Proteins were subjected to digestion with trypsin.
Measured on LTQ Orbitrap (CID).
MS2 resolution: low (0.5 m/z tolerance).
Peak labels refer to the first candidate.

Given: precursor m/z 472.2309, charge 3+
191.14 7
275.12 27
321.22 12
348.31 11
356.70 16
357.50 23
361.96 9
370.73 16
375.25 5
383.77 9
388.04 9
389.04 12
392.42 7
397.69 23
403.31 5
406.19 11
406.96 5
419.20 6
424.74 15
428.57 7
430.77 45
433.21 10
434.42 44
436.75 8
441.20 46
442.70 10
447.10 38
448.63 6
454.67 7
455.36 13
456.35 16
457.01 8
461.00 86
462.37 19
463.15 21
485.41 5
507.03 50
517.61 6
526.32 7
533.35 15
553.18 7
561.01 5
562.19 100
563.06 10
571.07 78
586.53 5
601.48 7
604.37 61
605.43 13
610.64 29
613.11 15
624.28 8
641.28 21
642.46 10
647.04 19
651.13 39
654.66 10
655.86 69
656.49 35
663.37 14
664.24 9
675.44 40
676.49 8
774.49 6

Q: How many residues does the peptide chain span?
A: 13 residues long.

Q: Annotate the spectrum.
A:
y2 191.14
y5 533.35
y6 604.37
y7 675.44
y8 774.49
y8++ 388.04
y9++ 456.35
y10++ 507.03
y11++ 571.07
y12++ 651.13
y12+++ 434.42
b2 275.12
b3 403.31
b5 641.28
b5++ 321.22
b6++ 370.73
b7++ 406.19
b11++ 613.11
b12++ 663.37
b5-NH3 624.28
y6 iso1 605.43
b5 iso1 642.46
y7 iso1 676.49

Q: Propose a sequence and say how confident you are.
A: NC[Carbamidomethyl]QTHVAADKVTA (99%)

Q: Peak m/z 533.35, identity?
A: Assignment for m/z 533.35: y5, i.e. the last 5 residues (DKVTA), charge 1+.

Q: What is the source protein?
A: Ferredoxin III (GGE66_006882, A0A7W9ZZU3, Rhizobium leguminosarum), residues 93 to 105.